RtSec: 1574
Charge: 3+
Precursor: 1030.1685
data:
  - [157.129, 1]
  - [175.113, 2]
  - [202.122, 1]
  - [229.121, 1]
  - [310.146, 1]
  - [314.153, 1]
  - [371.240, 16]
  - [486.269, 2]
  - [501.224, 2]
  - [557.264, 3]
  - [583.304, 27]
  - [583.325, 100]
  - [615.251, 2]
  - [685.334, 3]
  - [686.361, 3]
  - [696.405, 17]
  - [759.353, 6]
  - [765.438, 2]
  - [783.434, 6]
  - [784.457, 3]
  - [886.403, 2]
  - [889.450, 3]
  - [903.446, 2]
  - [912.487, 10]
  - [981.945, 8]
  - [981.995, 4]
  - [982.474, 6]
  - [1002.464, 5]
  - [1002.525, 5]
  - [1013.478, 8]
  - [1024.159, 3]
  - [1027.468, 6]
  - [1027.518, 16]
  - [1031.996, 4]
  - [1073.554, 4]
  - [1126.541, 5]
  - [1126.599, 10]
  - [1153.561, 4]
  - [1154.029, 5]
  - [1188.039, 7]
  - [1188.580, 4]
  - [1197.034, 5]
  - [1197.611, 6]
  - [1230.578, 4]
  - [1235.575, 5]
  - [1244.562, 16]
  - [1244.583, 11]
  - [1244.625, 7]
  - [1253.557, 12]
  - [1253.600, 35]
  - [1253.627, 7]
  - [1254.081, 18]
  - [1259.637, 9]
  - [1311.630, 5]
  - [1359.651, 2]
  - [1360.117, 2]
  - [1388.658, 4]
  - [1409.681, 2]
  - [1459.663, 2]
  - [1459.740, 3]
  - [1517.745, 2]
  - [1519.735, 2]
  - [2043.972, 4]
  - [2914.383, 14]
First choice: ALEGDAKW[+31.9898]VASVEELM[+15.9949]NAVDESIPDPVR
P(correct): 90%
Chemical formula: C132H210N34O49S
Matched intensity: 67%
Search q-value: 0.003
Neutral mass: 3087.484 Da
Order taken from the database: A1-A6, S11-V12, L15-M16, P26-V27
What each peak is:
a2: 157.129
y1: 175.113
VE internal: 229.121
PDP internal: 310.146
y3: 371.240
y4: 486.269
b6: 557.264
y5: 583.325
b7: 685.334
y6: 696.405
b14^2+: 759.353
y7-H2O: 765.438
y7: 783.434
b8-NH3: 886.403
b16^2+: 889.450
b8: 903.446
y8: 912.487
b18^2+: 981.945
b9: 1002.464
precursor-H2O^3+: 1024.159
y9: 1027.518
b10: 1073.554
y10: 1126.599
b21^2+: 1153.561
b22-H2O^2+: 1188.039
b22-NH3^2+: 1188.580
b22^2+: 1197.034
y11: 1197.611
b23-H2O^2+: 1244.583
b23^2+: 1253.600
b12: 1259.637
y12: 1311.630
b25^2+: 1359.651
b13: 1388.658
b14: 1517.745
b19-H2O: 2043.972
b27: 2914.383

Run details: Conditions of this sample: organism: Mycobacterium bovis BCG; medium: Sauton medium; extract: SDS-PAGE gel band, in-gel trypsin digest. Proteolysis was carried out with trypsin. Mass spectrometer: TripleTOF 5600.